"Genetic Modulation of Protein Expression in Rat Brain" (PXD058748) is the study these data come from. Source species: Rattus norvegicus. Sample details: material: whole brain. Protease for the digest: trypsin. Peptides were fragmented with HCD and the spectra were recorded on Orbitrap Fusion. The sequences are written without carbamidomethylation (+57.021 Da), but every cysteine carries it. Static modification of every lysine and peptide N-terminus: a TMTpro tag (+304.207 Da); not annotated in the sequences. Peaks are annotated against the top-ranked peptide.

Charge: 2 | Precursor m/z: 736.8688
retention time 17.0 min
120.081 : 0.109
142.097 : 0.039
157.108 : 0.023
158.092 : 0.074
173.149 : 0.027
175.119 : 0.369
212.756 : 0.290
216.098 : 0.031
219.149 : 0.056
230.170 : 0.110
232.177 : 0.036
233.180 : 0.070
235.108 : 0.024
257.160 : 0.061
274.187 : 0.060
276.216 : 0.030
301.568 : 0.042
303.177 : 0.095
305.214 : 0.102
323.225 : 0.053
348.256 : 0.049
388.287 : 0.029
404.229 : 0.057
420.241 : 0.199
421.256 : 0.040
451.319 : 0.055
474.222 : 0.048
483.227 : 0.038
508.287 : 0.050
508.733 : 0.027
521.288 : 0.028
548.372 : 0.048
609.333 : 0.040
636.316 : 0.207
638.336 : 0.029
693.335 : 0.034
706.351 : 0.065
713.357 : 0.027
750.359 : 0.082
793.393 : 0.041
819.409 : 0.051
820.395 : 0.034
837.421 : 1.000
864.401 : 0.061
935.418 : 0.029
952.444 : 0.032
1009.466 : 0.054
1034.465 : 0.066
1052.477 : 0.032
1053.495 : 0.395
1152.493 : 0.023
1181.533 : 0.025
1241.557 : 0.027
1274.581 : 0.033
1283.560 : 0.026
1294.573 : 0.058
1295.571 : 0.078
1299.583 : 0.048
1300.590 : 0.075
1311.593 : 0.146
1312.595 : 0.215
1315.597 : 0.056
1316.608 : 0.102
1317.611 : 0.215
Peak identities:
| m/z | ion |
|---|---|
| 175.119 | y1 +R |
| 274.187 | y2 +V |
| 421.256 | y3 +F |
| 508.287 | y4 +S |
| 609.333 | y5 +T |
| 837.421 | y8 +GGN |
| 952.444 | y9 +D |
| 1053.495 | y10 +T |
| 420.241 | b1 +D |
| 521.288 | b2 +T |
| 636.316 | b3 +D |
| 693.335 | b4 +G |
| 750.359 | b5 +G |
| 864.401 | b6 +N |
| 1052.477 | b8 +TS |
| 157.108 | y1-H2O |
| 158.092 | y1-NH3 |
| 257.160 | y2-NH3 |
| 404.229 | y3-NH3 |
| 706.351 | y6-NH3 |
| 819.409 | y8-H2O |
| 820.395 | y8-NH3 |
| 935.418 | y9-NH3 |
| 1034.465 | b8-H2O |
| 1181.533 | b9-H2O |
| 216.098 | NT internal |
| 235.108 | SF internal |
| 120.081 | imm. F |
| 305.214 | tag ion |
Top hit: DTDGGNTSFVR (secure)
PTMs: only the fixed ones; Chemical formula: C55[13C]7H98N16[15N]2O23; Theoretical neutral mass: 1471.7228 Da; Precursor mass error: +0.2 ppm; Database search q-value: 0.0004; Source protein: Apoptotic protease-activating factor 1 (Apaf1, Q9EPV5); Location: 101-111; Measured neutral mass: 1471.723 Da